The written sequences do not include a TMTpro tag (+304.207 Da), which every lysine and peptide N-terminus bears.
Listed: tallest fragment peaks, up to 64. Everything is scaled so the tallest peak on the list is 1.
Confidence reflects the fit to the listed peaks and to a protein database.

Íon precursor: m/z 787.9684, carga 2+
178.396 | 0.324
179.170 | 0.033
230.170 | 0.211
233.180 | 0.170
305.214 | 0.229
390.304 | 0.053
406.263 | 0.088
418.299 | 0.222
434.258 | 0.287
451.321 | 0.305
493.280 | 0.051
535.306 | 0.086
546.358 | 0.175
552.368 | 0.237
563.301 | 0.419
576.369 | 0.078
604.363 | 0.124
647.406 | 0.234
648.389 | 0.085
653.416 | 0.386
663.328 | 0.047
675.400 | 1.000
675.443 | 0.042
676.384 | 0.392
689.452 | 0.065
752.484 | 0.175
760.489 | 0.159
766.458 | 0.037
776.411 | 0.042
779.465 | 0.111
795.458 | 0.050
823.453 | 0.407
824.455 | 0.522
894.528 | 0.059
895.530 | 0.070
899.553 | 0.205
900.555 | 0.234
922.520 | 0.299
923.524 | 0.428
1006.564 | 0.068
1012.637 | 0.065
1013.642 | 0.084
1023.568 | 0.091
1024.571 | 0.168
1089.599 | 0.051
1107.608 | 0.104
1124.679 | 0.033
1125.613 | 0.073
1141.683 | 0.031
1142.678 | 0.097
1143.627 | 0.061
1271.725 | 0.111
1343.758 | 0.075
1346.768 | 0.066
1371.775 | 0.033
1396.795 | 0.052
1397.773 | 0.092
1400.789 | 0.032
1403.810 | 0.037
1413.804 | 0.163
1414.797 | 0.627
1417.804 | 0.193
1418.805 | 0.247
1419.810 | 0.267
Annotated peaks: y1 451.32 | y2 552.37 | y3 653.42 | y4 752.48 | y5 899.55 | y6 1012.64 | y7 1141.68 | b1 434.26 | b2 563.30 | b3 676.38 | b4 823.45 | b5 922.52 | b6 1023.57 | a1 406.26 | a2 535.31 | a3 648.39 | a4 795.46 | a5 894.53 | intact tag 305.21 | y5 13C 900.56
Putative peptide: EEIFVTTK, 99%
Mods: only the fixed ones
Monoisotopic mass: 1573.9213 Da
Mass error: +0.6 ppm
Bond coverage: 7 of 7
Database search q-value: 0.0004
Protein match: Glycerol 2-dehydrogenase (NADP(+)) (GCY1, P14065)
Location: 74-81
Protein's organism: Saccharomyces cerevisiae
Measured neutral mass: 1573.922 Da

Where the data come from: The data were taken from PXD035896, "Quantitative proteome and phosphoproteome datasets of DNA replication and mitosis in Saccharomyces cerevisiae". Derived from Saccharomyces cerevisiae. The sample: strain: W303; material: cells; genotype: wild type; medium: YEPD (yeast extract, peptone, glucose); method: TMT isobaric labelling. Digestion was done with trypsin. For these spectra the fragmentation method was HCD.